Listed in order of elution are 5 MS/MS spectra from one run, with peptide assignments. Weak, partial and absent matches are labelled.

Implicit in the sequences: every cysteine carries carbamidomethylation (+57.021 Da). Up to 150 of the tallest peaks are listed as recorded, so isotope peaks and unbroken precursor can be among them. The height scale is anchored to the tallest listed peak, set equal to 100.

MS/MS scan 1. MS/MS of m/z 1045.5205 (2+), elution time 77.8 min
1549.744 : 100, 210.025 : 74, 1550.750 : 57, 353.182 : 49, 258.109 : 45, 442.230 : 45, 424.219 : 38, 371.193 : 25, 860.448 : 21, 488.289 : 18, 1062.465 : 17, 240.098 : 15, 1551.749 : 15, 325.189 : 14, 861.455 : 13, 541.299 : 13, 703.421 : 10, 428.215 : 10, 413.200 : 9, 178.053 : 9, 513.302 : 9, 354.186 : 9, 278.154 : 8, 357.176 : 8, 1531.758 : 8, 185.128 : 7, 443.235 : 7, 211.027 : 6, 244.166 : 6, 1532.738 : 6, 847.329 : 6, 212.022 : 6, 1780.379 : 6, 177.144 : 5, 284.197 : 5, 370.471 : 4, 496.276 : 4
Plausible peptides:
#1 EQIAVPTSEESTDSKPLMK	0.90
Theoretical neutral mass: 2089.0249 Da | Bonds covered: 7 of 18 | Protein: Uncharacterized protein (LtaPh_3637500, A0A640KV49) | Position in protein: 174-192 | Organism: Leishmania tarentolae | Order taken from the database: E1-Q2, P6-D13, S14-K15, P16-L17, M18-K19
Interpreted peaks: y14 (1549.744), y14 M+1 (1550.750), b3-H2O (353.182), b2 (258.109), b4 (442.230), b4-H2O (424.219), b3 (371.193), y4 (488.289), b2-H2O (240.098), y14 M+2 (1551.749), b5 (541.299), y6 (703.421), int. DSKP (428.215), a5 (513.302), b3-H2O M+1 (354.186), y2 (278.154), int. IA (185.128), b4 M+1 (443.235), int. IAV (284.197)

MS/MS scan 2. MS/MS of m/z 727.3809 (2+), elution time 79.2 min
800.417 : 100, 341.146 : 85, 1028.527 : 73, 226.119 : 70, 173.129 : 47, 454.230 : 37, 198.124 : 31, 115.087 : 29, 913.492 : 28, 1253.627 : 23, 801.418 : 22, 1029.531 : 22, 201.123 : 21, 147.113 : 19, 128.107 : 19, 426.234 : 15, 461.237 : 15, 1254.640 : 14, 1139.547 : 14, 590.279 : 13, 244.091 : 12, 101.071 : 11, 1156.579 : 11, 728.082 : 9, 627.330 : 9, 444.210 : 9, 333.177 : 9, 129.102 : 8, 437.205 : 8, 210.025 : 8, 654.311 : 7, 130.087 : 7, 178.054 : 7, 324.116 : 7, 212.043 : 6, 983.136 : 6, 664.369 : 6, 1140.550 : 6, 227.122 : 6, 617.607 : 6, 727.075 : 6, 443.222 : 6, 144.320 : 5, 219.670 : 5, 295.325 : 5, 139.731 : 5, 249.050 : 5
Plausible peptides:
#1 VTPQDLPLEQGEK	0.99
Theoretical neutral mass: 1452.7460 Da | Bonds covered: 9 of 12 | Protein: Small ribosomal subunit protein mS29 (LtaPh_1200400, A0A640KGW8) | Position in protein: 228-240 | Organism: Leishmania tarentolae | Order taken from the database: V1-T2, P7-L8, G11-E12
Interpreted peaks: y7 (800.417), int. PQD (341.146), y9 (1028.527), int. PQ (226.119), a2 (173.129), int. PQDL (454.230), int. PQ-CO (198.124), y8 (913.492), y11 (1253.627), y7 M+1 (801.418), y9 M+1 (1029.531), b2 (201.123), y1 (147.113), b4 (426.234), y4 (461.237), y11 M+1 (1254.640), y10-NH3 (1139.547), y5 (590.279), int. QD (244.091), Q immonium (101.071), y10 (1156.579), y11++ (627.330), y4-NH3 (444.210), y3 (333.177), y1-H2O (129.102), int. PLEQGE (654.311), y1-NH3 (130.087), int. PQDLPL (664.369), y10-NH3 M+1 (1140.550), int. PQ M+1 (227.122), y4-H2O (443.222)

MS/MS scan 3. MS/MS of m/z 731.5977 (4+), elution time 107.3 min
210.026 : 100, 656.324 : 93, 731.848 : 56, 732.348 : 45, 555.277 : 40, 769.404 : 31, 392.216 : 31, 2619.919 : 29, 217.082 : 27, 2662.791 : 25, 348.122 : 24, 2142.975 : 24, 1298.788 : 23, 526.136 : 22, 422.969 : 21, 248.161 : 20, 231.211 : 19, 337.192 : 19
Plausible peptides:
#1 VGMGVLKLDSDKYEDQM(ox)DNITYGSTK	0.35
#2 VGM(ox)GVLKLDSDKYEDQMDNITYGSTK	0.25
Interpreted peaks (top candidate): y6 (656.324), y5 (555.277), y7 (769.404), y4 (392.216), y2 (248.161)

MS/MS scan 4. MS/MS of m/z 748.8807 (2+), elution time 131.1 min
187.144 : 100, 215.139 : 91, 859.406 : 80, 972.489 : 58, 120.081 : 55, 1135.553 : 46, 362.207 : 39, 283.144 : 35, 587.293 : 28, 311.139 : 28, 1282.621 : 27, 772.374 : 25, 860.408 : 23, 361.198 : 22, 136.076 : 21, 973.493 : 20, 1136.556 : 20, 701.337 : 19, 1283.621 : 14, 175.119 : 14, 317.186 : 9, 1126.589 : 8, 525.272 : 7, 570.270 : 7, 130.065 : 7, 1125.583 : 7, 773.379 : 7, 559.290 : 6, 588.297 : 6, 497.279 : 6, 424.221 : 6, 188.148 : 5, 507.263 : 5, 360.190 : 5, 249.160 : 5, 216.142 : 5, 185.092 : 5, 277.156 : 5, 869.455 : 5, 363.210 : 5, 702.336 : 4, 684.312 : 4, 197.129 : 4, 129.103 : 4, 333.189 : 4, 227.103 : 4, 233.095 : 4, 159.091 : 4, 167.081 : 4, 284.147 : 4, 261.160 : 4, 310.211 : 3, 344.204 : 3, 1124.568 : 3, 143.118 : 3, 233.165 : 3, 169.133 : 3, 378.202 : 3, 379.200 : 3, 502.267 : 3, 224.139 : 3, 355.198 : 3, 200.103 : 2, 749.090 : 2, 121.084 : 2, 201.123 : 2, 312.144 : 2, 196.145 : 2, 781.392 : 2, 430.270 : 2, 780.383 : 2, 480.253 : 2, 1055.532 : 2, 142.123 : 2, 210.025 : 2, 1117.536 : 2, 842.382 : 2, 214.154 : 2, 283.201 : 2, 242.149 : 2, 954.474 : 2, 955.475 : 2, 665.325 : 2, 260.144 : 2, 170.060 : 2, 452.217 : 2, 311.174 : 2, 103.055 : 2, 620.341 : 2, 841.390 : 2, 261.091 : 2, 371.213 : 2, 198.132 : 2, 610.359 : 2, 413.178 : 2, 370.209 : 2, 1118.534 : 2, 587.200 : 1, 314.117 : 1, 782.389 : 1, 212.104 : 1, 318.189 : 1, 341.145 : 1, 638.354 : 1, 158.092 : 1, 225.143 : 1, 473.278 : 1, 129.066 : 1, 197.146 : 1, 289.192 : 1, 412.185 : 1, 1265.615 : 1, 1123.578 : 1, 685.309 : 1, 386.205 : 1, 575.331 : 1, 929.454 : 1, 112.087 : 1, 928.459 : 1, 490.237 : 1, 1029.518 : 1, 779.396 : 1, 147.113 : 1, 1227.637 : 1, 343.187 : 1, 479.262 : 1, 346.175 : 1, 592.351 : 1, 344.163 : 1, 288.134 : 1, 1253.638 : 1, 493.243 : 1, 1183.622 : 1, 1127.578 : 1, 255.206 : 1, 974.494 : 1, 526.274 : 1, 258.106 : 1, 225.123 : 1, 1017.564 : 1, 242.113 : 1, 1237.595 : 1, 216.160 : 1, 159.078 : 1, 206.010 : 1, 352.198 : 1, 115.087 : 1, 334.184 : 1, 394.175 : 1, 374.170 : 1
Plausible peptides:
#1 TLFYLSANPEWR	0.99
Theoretical neutral mass: 1495.7460 Da | Bonds covered: 10 of 11 | Protein: Uncharacterized protein (LtaPh_2117000, A0A640KFB9) | Position in protein: 313-324 | Organism: Leishmania tarentolae | Order taken from the database: T1-L2
Interpreted peaks: a2 (187.144), b2 (215.139), y7 (859.406), y8 (972.489), F immonium (120.081), y9 (1135.553), b3 (362.207), int. FY-CO (283.144), y4 (587.293), int. FY (311.139), y10 (1282.621), y6 (772.374), y7 M+1 (860.408), y2 (361.198), Y immonium (136.076), y8 M+1 (973.493), y9 M+1 (1136.556), y5 (701.337), y10 M+1 (1283.621), y1 (175.119), b4 (525.272), y4-NH3 (570.270), y6 M+1 (773.379), y4 M+1 (588.297), a4 (497.279), int. LFY (424.221), a2 M+1 (188.148), b4-H2O (507.263), int. YL-CO (249.160), b2 M+1 (216.142), int. YL (277.156), b3 M+1 (363.210), y5 M+1 (702.336), y5-NH3 (684.312), b2-H2O (197.129), int. PE (227.103), W immonium (159.091), int. FY-CO M+1 (284.147), int. LF (261.160), int. LF-CO (233.165), F immonium M+1 (121.084), int. LS (201.123), int. FY M+1 (312.144), y9-H2O (1117.536), y7-NH3 (842.382), y8-H2O (954.474), y8-H2O M+1 (955.475), b5-H2O (620.341), y7-H2O (841.390), b2-H2O M+1 (198.132), a5 (610.359), y9-H2O M+1 (1118.534), int. NP (212.104), int. NPE (341.145), b5 (638.354), y1-NH3 (158.092), int. ANPE (412.185), y5-NH3 M+1 (685.309), int. LSAN (386.205), R-NH3 immonium (112.087), y3 (490.237), y2-H2O (343.187), y8 M+2 (974.494), b4 M+1 (526.274), int. SA (159.078)
Probable second peptide in the scan: EMAQEETLMKWPNVPEWK/3 at m/z 749.36, with y1 (147.113), b2 (261.091), y2 (333.189), y4 (559.290), y7 (869.455), y8 (1055.532), y9 (1183.622)

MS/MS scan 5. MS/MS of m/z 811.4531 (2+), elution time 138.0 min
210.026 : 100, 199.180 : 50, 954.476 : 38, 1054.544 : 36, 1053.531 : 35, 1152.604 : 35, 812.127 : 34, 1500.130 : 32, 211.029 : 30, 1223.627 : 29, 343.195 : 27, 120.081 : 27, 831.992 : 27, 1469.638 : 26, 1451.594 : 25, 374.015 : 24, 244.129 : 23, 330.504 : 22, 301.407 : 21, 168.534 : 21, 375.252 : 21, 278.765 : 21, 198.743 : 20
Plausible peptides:
#1 IITAAVVCYLTELR	0.90
Theoretical neutral mass: 1620.8909 Da | Bonds covered: 4 of 13 | Protein: Uncharacterized protein (LtaPh_2117000, A0A640KFB9) | Position in protein: 387-400 | Organism: Leishmania tarentolae | Order taken from the database: I1-A4, C8-R14
Interpreted peaks: a2 (199.180), y7 (954.476), y8 M+1 (1054.544), y8 (1053.531), y9 (1152.604), y10 (1223.627), int. TAAV (343.195), int. TAA (244.129)

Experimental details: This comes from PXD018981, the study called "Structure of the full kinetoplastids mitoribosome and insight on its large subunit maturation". Organisms in this study: Leishmania tarentolae and Trypanosoma cruzi cruzi. Enzymatic digestion was performed using trypsin. The instrument was Q Exactive.